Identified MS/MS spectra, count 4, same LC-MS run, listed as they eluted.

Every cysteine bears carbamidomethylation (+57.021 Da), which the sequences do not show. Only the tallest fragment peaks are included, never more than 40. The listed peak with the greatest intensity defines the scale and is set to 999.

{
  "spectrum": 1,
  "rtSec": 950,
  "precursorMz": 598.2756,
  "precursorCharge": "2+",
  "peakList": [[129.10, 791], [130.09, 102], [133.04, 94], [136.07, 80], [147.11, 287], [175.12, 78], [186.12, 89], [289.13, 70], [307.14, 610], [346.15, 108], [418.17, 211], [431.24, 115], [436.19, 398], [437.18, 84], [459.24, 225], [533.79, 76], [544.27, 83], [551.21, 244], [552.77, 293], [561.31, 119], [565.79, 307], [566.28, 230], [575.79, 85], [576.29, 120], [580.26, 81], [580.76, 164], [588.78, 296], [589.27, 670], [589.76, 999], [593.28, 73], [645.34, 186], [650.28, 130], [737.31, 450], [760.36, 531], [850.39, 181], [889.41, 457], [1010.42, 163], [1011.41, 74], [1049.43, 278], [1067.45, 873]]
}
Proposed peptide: KGCISVDECK
Confidence: 99%
Lower-ranked matches: none close
Elemental formula: C47H82N14O18S2 | Order not shown by the fragments: none
Fragment matches: y(1)-H2O 129.10, y(1)-NH3 130.09, Imm-C(cam) 133.04, y(1) 147.11, b(2) 186.12, y(2)-H2O 289.13, y(2) 307.14, b(3) 346.15, y(3)-H2O 418.17, a(4) 431.24, y(3) 436.19, b(4) 459.24, y(4) 551.21, prec-H2O(2+) 589.27, prec-NH3(2+) 589.76, b(6) 645.34, y(5) 650.28, y(6) 737.31, b(7) 760.36, y(7) 850.39, b(8) 889.41, y(8) 1010.42, b(9) 1049.43, y(9) 1067.45

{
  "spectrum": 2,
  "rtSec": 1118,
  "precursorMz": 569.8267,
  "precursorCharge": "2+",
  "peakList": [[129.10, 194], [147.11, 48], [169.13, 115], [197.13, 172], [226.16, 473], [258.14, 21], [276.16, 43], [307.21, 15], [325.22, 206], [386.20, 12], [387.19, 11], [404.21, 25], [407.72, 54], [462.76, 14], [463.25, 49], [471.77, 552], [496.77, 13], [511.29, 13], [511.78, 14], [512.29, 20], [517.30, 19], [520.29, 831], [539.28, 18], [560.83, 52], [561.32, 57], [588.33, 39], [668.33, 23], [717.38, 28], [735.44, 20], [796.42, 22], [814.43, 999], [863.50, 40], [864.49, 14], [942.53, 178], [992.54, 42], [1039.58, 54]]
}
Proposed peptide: VPKPEALQEK
Confidence: 99%
Lower-ranked matches: none close
Elemental formula: C51H87N13O16 | Order not shown by the fragments: none
Fragment matches: y(1)-H2O 129.10, y(1) 147.11, a(2) 169.13, b(2) 197.13, int. PK 226.16, y(2)-H2O 258.14, y(2) 276.16, b(3)-H2O 307.21, b(3) 325.22, y(3)-H2O 386.20, y(3)-NH3 387.19, y(3) 404.21, y(7)(2+) 407.72, y(8)-H2O(2+) 462.76, y(8)-NH3(2+) 463.25, y(8)(2+) 471.77, b(9)(2+) 496.77, y(9)-H2O(2+) 511.29, y(9)-NH3(2+) 511.78, y(4) 517.30, y(9)(2+) 520.29, int. PEALQ 539.28, prec-H2O(2+) 560.83, prec-H2O(2+) 13C 561.32, y(5) 588.33, int. PEALQE 668.33, y(6) 717.38, b(7) 735.44, y(7)-H2O 796.42, y(7) 814.43, b(8) 863.50, y(8) 942.53, b(9) 992.54, y(9) 1039.58

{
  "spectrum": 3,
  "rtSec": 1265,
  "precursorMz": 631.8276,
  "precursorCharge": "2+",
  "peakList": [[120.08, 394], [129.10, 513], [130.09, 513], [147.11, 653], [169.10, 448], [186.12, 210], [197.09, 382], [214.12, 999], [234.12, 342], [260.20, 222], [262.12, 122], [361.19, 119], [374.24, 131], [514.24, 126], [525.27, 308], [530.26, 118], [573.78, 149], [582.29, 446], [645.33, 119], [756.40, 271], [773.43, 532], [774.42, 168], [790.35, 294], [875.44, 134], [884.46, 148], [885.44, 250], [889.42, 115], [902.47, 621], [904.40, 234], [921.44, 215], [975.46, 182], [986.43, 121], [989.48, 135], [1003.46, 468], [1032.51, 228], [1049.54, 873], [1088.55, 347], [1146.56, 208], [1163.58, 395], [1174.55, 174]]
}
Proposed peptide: VNFENRENLK
Confidence: 99%
Lower-ranked matches: none close
Elemental formula: C54H87N17O18 | Order not shown by the fragments: N5-E7
Fragment matches: Imm-F 120.08, y(1)-H2O 129.10, y(1)-NH3 130.09, y(1) 147.11, a(2) 186.12, b(2)-NH3 197.09, b(2) 214.12, int. NF-CO 234.12, y(2) 260.20, int. NF 262.12, b(3) 361.19, y(3) 374.24, int. NREN 514.24, y(8)(2+) 525.27, y(9)-NH3(2+) 573.78, y(9)(2+) 582.29, y(6)-NH3 756.40, y(6) 773.43, y(7)-H2O 884.46, y(7)-NH3 885.44, b(7) 889.42, y(7) 902.47, a(8) 975.46, b(8)-NH3 986.43, b(8) 1003.46, y(8)-NH3 1032.51, y(8) 1049.54, y(9)-NH3 1146.56, y(9) 1163.58

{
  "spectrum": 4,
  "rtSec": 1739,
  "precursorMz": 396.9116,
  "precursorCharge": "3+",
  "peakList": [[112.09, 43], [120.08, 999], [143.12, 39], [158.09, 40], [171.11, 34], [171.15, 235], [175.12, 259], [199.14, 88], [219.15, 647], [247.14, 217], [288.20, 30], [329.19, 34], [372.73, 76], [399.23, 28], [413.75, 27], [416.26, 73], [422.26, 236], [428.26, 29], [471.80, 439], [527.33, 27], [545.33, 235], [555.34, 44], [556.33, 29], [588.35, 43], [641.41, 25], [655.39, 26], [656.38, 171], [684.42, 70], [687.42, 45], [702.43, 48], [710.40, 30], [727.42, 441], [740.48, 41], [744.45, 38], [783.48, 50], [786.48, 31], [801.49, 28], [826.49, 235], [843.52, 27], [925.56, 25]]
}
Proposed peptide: VFVVATRQLR
Confidence: 99%
Lower-ranked matches: none close
Elemental formula: C54H93N17O13 | Order not shown by the fragments: A5-R7
Fragment matches: Imm-R-NH3 112.09, Imm-F 120.08, int. VA-CO 143.12, y(1)-NH3 158.09, int. VA 171.11, int. VV-CO 171.15, y(1) 175.12, int. VV 199.14, a(2) 219.15, b(2) 247.14, y(2) 288.20, int. ATR 329.19, y(6)(2+) 372.73, y(3)-NH3 399.23, y(7)-NH3(2+) 413.75, y(3) 416.26, y(7)(2+) 422.26, int. VATR 428.26, y(8)(2+) 471.80, y(9)(2+) 545.33, y(4)-NH3 555.34, y(5)-NH3 656.38, y(6)-NH3 727.42, y(6) 744.45, y(7)-NH3 826.49, y(7) 843.52, y(8)-NH3 925.56

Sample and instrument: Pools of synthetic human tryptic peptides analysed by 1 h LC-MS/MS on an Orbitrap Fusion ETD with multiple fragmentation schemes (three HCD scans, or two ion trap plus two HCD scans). Sample details: run type: standard. The data were collected using HCD fragmentation. These are synthetic peptides, not a digest.